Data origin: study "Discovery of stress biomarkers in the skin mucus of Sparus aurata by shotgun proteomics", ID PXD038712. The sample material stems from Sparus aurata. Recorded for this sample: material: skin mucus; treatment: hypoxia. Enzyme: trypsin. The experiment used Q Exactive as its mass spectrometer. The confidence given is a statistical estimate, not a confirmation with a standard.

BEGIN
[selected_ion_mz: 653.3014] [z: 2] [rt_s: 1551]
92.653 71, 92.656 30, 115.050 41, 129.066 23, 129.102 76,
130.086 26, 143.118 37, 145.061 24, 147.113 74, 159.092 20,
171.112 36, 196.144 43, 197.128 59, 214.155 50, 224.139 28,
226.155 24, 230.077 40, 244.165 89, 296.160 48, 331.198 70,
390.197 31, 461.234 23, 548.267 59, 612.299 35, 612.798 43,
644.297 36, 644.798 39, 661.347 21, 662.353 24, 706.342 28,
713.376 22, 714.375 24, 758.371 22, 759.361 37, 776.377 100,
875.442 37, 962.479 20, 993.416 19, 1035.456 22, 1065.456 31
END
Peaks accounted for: 147.11 -> y1 | 244.17 -> y2 | 331.20 -> y3 | 706.34 -> y6 | 993.42 -> y9 | 129.10 -> y1-H2O | 130.09 -> y1-NH3 | 226.16 -> y2-H2O | 224.14 -> b2-H2O | 296.16 -> b3-NH3 | 214.16 -> a2 | 644.30 -> parent-H2O^2 | 644.80 -> parent-H2O^2+i
Likeliest peptide: QLAGDDM[Oxidation]EVSPK (90%)
Mods: oxidation on M7
Elemental formula: C53H88N14O22S
Monoisotopic mass: 1304.5918 Da
Matched intensity: 38%
Bond coverage: 5 of 11
Protein: Calpain small subunit 1-like (LOC115569860, A0A671TVS1)
Position in protein: 259-270
Taxon: Sparus aurata
Residues whose order the peaks leave open: Q1-A3, G4-D6, M7-V9